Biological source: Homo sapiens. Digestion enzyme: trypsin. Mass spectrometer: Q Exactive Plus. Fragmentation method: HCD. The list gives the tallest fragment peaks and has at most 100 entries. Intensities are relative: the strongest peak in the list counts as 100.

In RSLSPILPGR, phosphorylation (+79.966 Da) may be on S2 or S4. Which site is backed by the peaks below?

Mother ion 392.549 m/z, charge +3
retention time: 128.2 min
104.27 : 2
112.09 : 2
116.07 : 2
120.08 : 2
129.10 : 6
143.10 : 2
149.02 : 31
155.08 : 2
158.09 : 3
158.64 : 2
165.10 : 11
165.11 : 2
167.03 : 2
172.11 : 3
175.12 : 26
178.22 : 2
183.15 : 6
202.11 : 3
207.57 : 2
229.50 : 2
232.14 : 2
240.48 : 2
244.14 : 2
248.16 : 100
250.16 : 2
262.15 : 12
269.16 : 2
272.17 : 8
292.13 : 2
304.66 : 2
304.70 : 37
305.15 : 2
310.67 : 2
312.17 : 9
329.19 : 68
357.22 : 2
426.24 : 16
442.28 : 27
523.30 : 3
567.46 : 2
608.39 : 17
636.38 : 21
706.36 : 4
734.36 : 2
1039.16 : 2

It is S4, and not S2, that fits b2 at 244.14 and b3 at 357.22. Assigned site S4: RSLS[Phospho]PILPGR.

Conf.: almost certain
Assignments: 112.09 (R-NH3 immonium) | 155.08 (int(PG)) | 158.09 (y1-NH3) | 165.10 (y3 2+) | 175.12 (y1) | 232.14 (y2) | 244.14 (b2) | 262.15 (b5-H3PO4 2+) | 312.17 (y3-NH3) | 329.19 (y3) | 357.22 (b3) | 426.24 (b4-H3PO4) | 442.28 (y4) | 523.30 (b5-H3PO4) | 636.38 (b6-H3PO4) | 706.36 (a6) | 734.36 (b6)